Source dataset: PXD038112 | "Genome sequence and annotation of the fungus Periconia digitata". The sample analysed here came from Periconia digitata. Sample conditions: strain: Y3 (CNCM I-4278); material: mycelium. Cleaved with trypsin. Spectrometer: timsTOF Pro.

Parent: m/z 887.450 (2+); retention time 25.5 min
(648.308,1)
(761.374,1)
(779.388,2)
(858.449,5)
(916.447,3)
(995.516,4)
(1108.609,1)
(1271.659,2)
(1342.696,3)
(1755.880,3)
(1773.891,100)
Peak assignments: 648.308 [y6], 761.374 [b8-18], 779.388 [b8], 858.449 [y8], 916.447 [b9], 995.516 [y9], 1108.609 [y10], 1271.659 [y11], 1342.696 [y12], 1773.891 [precursor]
Peptide call: SSASVAYIHPILSGDEK
Certainty: good, 90%
Formula: C78H124N20O27
Calculated mass: 1772.8945 Da
Share of listed intensity explained: 98%
Cleavages seen: 6 of 16
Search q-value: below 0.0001
From protein: Glucose-methanol-choline oxidoreductase N-terminal domain-containing protein (PDIGIT_LOCUS13166, A0A9W4UQ24)
Residues: 200-216
Species: Periconia digitata
Measured neutral mass: 1772.885 Da
Residues whose order the peaks leave open: S1-V5, P10-I11, L12-K17